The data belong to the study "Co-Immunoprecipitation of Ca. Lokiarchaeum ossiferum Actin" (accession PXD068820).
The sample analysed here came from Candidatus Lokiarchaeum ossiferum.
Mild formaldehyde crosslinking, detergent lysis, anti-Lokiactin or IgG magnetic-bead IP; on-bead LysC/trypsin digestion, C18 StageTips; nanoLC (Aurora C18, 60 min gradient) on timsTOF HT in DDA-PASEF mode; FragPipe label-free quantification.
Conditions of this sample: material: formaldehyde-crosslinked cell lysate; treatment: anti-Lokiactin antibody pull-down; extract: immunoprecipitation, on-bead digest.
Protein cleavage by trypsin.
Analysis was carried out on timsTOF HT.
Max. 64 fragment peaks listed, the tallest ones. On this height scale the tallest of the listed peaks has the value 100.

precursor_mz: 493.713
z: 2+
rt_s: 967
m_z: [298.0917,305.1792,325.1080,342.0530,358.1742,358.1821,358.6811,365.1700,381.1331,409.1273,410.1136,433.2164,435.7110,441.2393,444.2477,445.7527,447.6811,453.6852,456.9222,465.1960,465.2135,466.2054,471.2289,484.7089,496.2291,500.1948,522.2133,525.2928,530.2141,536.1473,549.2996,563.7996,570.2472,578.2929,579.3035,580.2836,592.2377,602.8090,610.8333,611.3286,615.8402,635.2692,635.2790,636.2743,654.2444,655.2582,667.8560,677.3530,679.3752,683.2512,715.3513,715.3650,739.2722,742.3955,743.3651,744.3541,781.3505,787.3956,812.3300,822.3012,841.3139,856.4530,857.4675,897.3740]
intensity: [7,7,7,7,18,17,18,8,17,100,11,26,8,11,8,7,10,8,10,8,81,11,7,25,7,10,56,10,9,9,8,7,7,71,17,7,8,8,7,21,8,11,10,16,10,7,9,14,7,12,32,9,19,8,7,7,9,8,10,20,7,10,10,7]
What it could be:
#1 (pyro)-QC(cam)HIC(cam)GTK	99%
Matched intensity: 46%; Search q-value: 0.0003; Source protein: Phospholipase D-like domain-containing protein (NEF87_000212, A0ABY6HNF3); Position in protein: 276-283; Observed mass: 985.411 Da; Order not shown by the fragments: Q1-C2, T7-K8
Matched peaks: 409.1273 b3, 465.2135 y4, 578.2929 y5, 522.2133 b4, 715.3513 y6, 484.7089 parent-H2O++, 822.3012 b7-H2O, 739.2722 b6, 381.1331 a3, 358.1821 y6++, 305.1792 y3